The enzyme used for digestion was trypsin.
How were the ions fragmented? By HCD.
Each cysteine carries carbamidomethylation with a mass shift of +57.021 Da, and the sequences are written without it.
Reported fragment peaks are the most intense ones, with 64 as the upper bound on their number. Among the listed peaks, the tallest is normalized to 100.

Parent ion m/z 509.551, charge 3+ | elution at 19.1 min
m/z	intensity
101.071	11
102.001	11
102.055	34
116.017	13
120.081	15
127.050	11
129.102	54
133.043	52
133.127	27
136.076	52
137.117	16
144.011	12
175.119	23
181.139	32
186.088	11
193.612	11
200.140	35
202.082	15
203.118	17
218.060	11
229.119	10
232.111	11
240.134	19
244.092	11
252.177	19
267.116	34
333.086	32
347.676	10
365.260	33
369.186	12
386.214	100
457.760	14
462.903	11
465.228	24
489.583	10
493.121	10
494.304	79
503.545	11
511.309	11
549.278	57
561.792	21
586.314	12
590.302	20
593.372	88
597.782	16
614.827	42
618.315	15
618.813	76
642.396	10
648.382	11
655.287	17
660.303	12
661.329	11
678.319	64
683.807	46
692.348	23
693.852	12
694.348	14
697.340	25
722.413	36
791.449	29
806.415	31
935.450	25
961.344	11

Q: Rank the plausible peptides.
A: CGDCVEKEYPNR, probability 99%

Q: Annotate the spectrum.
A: 102.055 [immonium E], 133.043 [a(1)], 136.076 [immonium Y], 175.119 [y(1)], 193.612 [y(3)++], 218.060 [b(2)], 333.086 [b(3)], 369.186 [y(3)-NH3], 386.214 [y(3)], 493.121 [b(4)], 503.545 [prec-H2O+++], 549.278 [y(4)], 597.782 [y(9)++], 655.287 [y(10)++], 660.303 [y(5)-H2O], 678.319 [y(5)], 683.807 [y(11)++], 806.415 [y(6)], 935.450 [y(7)], 961.344 [b(8)-NH3]

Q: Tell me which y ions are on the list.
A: y1, y3, y4, y5, y6, y7, y9, y10 and y11.